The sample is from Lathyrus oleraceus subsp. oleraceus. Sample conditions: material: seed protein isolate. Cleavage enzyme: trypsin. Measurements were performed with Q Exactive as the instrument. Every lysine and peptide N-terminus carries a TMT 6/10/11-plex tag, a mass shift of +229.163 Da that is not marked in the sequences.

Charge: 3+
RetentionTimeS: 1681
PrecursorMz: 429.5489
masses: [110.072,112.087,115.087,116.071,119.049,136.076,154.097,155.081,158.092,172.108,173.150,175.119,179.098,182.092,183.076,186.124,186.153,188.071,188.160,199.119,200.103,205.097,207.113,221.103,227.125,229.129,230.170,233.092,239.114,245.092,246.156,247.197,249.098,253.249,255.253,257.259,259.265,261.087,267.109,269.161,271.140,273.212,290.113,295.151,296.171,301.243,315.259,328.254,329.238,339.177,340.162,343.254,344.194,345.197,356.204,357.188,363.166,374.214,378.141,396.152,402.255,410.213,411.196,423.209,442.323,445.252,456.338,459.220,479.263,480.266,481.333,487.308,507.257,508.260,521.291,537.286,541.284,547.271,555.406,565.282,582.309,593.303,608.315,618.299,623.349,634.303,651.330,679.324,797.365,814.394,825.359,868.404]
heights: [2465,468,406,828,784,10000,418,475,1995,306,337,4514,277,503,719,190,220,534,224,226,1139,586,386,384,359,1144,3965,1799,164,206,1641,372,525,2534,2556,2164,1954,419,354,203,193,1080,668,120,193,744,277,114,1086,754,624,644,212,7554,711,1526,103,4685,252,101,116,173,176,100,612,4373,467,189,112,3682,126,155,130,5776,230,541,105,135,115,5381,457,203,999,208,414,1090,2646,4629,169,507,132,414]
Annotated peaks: Imm-R-NH3 at 112.087, Imm-Y at 136.076, y1-NH3 at 158.092, int. AQ-CO at 172.108, y1 at 175.119, y3-NH3++ at 179.098, int. AQ at 200.103, y2-NH3 at 229.129, whole tag at 230.170, y2 at 246.156, int. AQA at 271.140, b1 at 345.197, y3-H2O at 356.204, y3-NH3 at 357.188, int. YAQ at 363.166, y3 at 374.214, y4 at 445.252, a2 at 480.266, b2 at 508.260, a3 at 537.286, b3-H2O at 547.271, b3 at 565.282, y5 at 608.315, a4 at 651.330, b4 at 679.324, b5-NH3 at 825.359
Proposed peptides:
- DYGNYAQAR, probability 0.99
Monoisotopic mass: 1285.6254 Da; Error: -0.4 ppm; Bond coverage: 8 of 8; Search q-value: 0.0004; Protein match: Oleosin (KIW84_050867, A0A9D4WKG4); Location: 141-149; Organism: Pisum sativum; Precursor neutral mass: 1285.625 Da